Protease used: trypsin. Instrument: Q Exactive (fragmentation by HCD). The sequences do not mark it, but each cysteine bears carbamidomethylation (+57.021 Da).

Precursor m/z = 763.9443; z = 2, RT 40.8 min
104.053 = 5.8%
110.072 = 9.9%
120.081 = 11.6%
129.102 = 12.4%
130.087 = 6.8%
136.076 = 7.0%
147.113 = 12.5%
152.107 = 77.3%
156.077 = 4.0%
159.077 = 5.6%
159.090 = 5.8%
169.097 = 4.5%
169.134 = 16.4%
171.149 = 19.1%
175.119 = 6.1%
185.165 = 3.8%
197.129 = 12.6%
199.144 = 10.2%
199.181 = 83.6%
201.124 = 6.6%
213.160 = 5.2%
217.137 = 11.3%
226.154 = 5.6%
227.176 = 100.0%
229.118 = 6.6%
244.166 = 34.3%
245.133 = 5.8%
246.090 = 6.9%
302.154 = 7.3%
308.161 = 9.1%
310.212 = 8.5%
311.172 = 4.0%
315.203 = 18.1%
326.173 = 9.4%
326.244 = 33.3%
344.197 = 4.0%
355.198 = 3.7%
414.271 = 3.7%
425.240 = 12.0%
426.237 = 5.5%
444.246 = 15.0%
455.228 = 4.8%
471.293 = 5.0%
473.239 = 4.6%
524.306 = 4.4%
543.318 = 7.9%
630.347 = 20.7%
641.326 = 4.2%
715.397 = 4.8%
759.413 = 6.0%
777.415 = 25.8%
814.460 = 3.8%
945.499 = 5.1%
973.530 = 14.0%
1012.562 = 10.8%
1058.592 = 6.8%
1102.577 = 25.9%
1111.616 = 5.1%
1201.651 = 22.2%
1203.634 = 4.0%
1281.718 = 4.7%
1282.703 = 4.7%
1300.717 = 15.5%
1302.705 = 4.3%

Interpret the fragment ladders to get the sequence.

The neutral mass calculated from the precursor m/z 763.9443 and charge 2+ is 1525.874 Da.

The y series is read from the C-terminus and starts from water plus a proton (19.018):
y1 147.113: +128.095 = K
y2 244.166: +97.053 = P
y3 315.203: +71.037 = A
y4 444.246: +129.043 = E
y5 543.318: +99.072 = V
y6 630.347: +87.029 = S
y7 777.415: +147.068 = F
y ion 973.530: +196.115 = a gap (could be P + V, in either order)
y ion 1102.577: +129.047 = E
y ion 1201.651: +99.074 = V
y ion 1300.717: +99.066 = V
Last y -> MH+ (whole peptide): 226.16 = perhaps L/I + L/I

b ions, from the N-terminus, starting at a proton (1.007):
b2 227.176: +226.169 = perhaps L/I + L/I
b3 326.244: +99.068 = V

Result: <gap 226.169>VVE<gap 196.115>FSVEAPK, incomplete where a mass is shown.

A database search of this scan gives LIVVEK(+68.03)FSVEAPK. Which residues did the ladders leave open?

Gap 226.169 -> LI (226.168)
Gap 196.115 -> K(+68.03) (196.121)
Whole peptide: calculated 1525.876 Da, measured 1525.874.

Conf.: near certain, 99%
What each peak is: immonium F at 120.081, y1-18 at 129.102, y1-17 at 130.087, y1 at 147.113, AP internal at 169.097, VV-28 internal at 171.149, IV-28 internal at 185.165, VV internal at 199.144, a2 at 199.181, VE-28 internal at 201.124, IV internal at 213.160, y2-18 at 226.154, b2 at 227.176, VE internal at 229.118, y2 at 244.166, EK(+68.03)-18 internal at 308.161, y3 at 315.203, EK(+68.03) internal at 326.173, b3 at 326.244, K(+68.03)F internal at 344.197, VEK(+68.03) internal at 425.240, y4-18 at 426.237, y4 at 444.246, EK(+68.03)F-18 internal at 455.228, EK(+68.03)F internal at 473.239, VVEK(+68.03) internal at 524.306, y5 at 543.318, y6 at 630.347, y7 at 777.415, y8 at 973.530, y9 at 1102.577, y10 at 1201.651, y11-18 at 1282.703, y11 at 1300.717